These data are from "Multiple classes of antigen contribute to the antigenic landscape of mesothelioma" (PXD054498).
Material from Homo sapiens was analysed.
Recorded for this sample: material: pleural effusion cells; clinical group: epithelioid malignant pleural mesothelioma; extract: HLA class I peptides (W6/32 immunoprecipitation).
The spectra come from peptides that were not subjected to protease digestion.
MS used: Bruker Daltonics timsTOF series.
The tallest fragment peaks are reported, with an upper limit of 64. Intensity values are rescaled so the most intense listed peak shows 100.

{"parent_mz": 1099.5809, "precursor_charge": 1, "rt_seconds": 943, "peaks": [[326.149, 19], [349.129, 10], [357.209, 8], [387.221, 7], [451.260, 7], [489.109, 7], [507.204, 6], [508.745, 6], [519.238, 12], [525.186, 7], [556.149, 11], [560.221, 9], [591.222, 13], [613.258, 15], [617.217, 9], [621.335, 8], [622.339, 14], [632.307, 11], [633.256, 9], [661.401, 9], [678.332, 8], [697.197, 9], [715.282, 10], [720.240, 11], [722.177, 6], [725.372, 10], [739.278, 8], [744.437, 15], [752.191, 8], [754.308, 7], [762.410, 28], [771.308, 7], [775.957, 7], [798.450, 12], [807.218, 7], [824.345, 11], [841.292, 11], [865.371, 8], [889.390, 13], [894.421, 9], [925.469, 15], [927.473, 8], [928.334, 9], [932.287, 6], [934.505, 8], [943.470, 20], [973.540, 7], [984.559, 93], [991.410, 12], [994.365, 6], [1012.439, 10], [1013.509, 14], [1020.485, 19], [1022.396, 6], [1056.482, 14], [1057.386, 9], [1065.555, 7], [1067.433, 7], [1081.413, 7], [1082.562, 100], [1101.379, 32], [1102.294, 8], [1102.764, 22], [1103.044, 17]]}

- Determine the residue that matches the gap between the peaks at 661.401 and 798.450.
  A difference of 137.049 is observed; it matches histidine (H), residue mass 137.059.

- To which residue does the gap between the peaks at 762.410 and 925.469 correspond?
  The peaks are 163.059 apart, matching tyrosine (Y) with residue mass 163.063.

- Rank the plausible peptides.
  DVSHPIIYR (confidence 99%)

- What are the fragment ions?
  451.260 [y_3] | 661.401 [y_5] | 762.410 [b_7] | 798.450 [y_6] | 925.469 [b_8] | 984.559 [y_8] | 1082.562 [precursor-NH3]

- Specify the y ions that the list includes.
  y3, y5, y6 and y8.